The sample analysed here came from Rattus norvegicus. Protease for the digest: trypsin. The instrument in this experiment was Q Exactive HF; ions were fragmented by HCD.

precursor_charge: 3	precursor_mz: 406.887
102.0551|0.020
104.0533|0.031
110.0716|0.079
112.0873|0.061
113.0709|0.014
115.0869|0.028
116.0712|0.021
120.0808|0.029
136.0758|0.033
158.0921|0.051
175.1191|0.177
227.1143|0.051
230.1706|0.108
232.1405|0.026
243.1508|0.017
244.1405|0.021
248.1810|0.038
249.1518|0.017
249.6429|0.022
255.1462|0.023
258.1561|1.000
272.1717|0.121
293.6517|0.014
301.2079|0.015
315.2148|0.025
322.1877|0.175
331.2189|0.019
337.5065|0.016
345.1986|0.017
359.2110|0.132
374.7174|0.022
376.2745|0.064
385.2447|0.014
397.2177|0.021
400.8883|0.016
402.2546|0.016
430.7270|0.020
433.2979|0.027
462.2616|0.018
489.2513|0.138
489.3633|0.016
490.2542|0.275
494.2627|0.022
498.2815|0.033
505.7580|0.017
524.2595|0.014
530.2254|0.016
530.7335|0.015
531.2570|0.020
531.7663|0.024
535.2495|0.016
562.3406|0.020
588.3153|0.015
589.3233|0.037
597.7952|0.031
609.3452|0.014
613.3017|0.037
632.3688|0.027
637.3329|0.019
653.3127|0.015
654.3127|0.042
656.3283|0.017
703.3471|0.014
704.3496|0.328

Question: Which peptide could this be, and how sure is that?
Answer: (tmt)-EMVDSRPR
Conf.: secure, 99%

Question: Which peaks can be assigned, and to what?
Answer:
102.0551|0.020 E immonium
104.0533|0.031 M immonium
110.0716|0.079 none
112.0873|0.061 R-NH3 immonium
113.0709|0.014 none
115.0869|0.028 none
116.0712|0.021 none
120.0808|0.029 none
136.0758|0.033 none
158.0921|0.051 y1-NH3
175.1191|0.177 y1
227.1143|0.051 none
230.1706|0.108 tag ion
232.1405|0.026 none
243.1508|0.017 none
244.1405|0.021 SR internal
248.1810|0.038 none
249.1518|0.017 y4-H2O++
249.6429|0.022 y4-NH3++
255.1462|0.023 y2-NH3
258.1561|1.000 y4++
272.1717|0.121 y2
293.6517|0.014 none
301.2079|0.015 none
315.2148|0.025 none
322.1877|0.175 none
331.2189|0.019 a1
337.5065|0.016 none
345.1986|0.017 none
359.2110|0.132 b1
374.7174|0.022 none
376.2745|0.064 none
385.2447|0.014 none
397.2177|0.021 none
400.8883|0.016 precursor-H2O+++
402.2546|0.016 none
430.7270|0.020 y7++
433.2979|0.027 none
462.2616|0.018 a2
489.2513|0.138 none
489.3633|0.016 none
490.2542|0.275 b2
494.2627|0.022 none
498.2815|0.033 y4-NH3
505.7580|0.017 none
524.2595|0.014 none
530.2254|0.016 none
530.7335|0.015 none
531.2570|0.020 none
531.7663|0.024 none
535.2495|0.016 none
562.3406|0.020 none
588.3153|0.015 none
589.3233|0.037 b3
597.7952|0.031 none
609.3452|0.014 none
613.3017|0.037 y5-NH3
632.3688|0.027 none
637.3329|0.019 none
653.3127|0.015 none
654.3127|0.042 none
656.3283|0.017 none
703.3471|0.014 none
704.3496|0.328 b4

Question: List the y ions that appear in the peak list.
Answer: y1, y2, y4 and y7.